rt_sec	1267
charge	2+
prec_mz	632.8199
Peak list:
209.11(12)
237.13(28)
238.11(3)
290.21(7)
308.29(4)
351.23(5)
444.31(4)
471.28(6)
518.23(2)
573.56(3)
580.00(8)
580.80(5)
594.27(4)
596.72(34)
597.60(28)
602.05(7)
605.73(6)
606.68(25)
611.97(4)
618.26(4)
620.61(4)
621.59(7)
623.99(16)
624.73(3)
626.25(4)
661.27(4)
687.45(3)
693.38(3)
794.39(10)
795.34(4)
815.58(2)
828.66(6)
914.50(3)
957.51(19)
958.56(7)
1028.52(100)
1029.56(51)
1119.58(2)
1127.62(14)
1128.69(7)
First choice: HVAYTVNEGFK
Posterior probability: 0.99
Lower-ranked matches: none found
Modified residues: none | Calculated monoisotopic mass: 1263.6248 Da | Matched intensity: 64% | Cleavages seen: 7 of 10 | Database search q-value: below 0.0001 | Protein match: Glycosyltransferase 2-like domain-containing protein (B2M23_07260, A0AAC9QTD7) | Organism: Eubacterium limosum | Neutral mass: 1263.625 Da | Residues whose order the peaks leave open: N7-E8, G9-K11
Annotated peaks:
351.23: y(3)
594.27: y(5)
693.38: y(6)
794.39: y(7)
957.51: y(8)
1028.52: y(9)
1127.62: y(10)
237.13: b(2)
308.29: b(3)
471.28: b(4)
914.50: b(8)
290.21: b(3)-H2O
209.11: a(2)
623.99: precursor-H2O²⁺
795.34: y(7) M+1
958.56: y(8) M+1
1029.56: y(9) M+1
1128.69: y(10) M+1

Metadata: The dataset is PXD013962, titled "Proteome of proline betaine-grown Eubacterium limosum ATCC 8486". Biological source: Eubacterium limosum. Sample details: strain: ATCC 8486; material: cells; medium: defined medium with 50 mM proline betaine; treatment: growth substrate proline betaine. Enzymatic digestion was performed using trypsin. Instrument used: Orbitrap Fusion. Fragment masses are of low resolution, good to about 0.5 m/z.